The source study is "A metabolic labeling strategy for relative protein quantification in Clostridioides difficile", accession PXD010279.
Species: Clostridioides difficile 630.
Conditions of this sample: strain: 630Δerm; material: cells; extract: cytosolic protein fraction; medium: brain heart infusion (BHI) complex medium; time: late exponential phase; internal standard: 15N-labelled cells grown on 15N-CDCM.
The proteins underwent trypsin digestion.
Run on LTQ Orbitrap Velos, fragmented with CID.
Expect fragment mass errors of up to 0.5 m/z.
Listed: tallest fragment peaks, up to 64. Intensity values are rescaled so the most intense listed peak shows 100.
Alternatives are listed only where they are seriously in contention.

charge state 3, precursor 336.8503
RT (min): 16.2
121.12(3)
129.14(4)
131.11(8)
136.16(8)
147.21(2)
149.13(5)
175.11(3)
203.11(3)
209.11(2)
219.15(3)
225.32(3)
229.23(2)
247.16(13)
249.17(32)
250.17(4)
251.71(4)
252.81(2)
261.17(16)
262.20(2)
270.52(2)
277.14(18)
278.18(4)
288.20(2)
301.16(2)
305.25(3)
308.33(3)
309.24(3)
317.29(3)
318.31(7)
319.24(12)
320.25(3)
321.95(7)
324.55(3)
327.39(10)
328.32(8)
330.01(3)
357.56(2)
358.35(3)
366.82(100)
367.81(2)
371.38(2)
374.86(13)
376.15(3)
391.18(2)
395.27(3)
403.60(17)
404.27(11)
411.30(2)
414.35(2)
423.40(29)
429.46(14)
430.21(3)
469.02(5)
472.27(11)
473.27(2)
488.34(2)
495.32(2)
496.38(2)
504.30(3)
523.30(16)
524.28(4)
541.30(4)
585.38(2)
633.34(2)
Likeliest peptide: YIVEKDNK (99%)
Elemental formula: C45H73N11O15 | Calculated mass: 1007.5288 Da | Error: +0.3 ppm | Explained intensity: 45% | Backbone bonds with an ion: 5 of 7 | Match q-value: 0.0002 | Source protein: Coenzyme F420:L-glutamate ligase-like domain-containing protein (CD630_19530, Q187R2) | Position in protein: 341-348 | Order taken from the database: V3-E4, K5-D6
Annotation: {"147.21": "y1", "261.17": "y2", "504.30": "y4", "366.82": "y6²⁺", "423.40": "y7²⁺", "277.14": "b2", "374.86": "b6²⁺", "249.17": "a2"}